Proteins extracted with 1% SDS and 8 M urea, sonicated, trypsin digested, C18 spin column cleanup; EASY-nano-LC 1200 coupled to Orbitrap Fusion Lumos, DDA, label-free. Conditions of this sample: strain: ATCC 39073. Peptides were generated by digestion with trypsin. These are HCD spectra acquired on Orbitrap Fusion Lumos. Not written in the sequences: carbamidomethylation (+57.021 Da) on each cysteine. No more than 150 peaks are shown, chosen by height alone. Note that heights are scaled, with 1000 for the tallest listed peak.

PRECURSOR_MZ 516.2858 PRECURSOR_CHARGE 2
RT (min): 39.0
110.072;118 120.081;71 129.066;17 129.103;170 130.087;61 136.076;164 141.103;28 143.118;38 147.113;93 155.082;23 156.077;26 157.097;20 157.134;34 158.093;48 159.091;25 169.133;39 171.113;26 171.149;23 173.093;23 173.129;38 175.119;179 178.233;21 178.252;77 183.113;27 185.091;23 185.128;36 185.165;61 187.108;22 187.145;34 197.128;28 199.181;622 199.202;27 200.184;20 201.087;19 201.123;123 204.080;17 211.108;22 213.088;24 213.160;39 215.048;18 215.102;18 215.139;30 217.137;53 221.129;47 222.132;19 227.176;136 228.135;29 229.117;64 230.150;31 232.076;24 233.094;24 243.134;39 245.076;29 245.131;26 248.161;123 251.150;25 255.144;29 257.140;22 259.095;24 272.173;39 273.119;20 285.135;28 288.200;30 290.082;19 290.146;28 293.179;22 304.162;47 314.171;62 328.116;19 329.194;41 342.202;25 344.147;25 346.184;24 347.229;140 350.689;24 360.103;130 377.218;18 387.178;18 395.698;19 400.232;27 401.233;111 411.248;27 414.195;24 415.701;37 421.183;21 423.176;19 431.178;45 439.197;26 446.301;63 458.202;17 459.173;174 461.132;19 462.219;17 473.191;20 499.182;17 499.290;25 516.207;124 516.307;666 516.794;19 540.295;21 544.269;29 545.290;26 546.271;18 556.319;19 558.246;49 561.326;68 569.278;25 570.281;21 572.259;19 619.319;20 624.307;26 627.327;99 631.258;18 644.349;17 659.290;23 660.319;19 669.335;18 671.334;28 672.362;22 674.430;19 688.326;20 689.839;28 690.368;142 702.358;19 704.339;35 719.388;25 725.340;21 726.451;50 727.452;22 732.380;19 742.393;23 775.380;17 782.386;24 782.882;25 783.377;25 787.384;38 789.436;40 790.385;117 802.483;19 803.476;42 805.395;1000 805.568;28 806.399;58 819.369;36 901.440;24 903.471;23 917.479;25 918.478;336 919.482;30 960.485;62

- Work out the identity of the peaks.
  147.113	y1
248.161	y2
347.229	y3
446.301	y4
561.326	y5
690.368	y6
805.395	y7
918.478	y8
227.176	b2
342.202	b3
129.103	y1-H2O
130.087	y1-NH3
230.150	y2-H2O
215.139	y4-NH3^2
672.362	y6-H2O
787.384	y7-H2O
199.181	a2
173.129	internal VT-CO
183.113	internal VT-H2O
187.108	internal DV-CO
201.123	internal VT
215.102	internal DV
229.117	internal LD
245.076	internal DE
314.171	internal DVV
344.147	internal EDV
360.103	internal DED
459.173	internal DEDV
473.191	internal LDED
200.184	a2 M+1
806.399	y7 M+1
919.482	y8 M+1

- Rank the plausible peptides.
  LLDEDVVTK - very strong, 99%

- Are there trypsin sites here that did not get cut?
  Missed cleavages: none.

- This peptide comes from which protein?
  Large ribosomal subunit protein bL17 (rplQ, Q2RFS7), residues 66 to 74 (shared; other genes: 1).